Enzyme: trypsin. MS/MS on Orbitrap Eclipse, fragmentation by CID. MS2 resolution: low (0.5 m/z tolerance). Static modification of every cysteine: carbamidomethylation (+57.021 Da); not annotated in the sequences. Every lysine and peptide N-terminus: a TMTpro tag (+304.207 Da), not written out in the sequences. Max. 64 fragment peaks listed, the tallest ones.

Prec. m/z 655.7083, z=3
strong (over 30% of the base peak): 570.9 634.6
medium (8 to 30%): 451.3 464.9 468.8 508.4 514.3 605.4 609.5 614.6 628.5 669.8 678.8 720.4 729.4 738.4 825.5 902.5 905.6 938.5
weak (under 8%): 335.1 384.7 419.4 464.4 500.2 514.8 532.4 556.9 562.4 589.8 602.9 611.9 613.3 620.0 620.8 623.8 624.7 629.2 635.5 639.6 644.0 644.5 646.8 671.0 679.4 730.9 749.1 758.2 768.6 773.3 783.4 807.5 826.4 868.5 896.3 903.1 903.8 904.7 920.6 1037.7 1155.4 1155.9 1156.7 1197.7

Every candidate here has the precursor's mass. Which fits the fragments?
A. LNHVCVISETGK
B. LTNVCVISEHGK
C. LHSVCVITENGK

Answer: A

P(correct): 99%
Peaks accounted for:
451.3: y1
464.9: b5^2
508.4: y2
514.3: b6^2 or b2-H2O
532.4: b2
570.9: b7^2
605.4: b8-H2O^2
609.5: y3
614.6: b8^2
678.8: b9^2
720.4: y4-H2O or b10-H2O^2
729.4: b10^2
738.4: y4
758.2: b11^2
768.6: b4
807.5: y5-H2O
825.5: y5
826.4: y5 13C
938.5: y6
1037.7: y7
1197.7: y8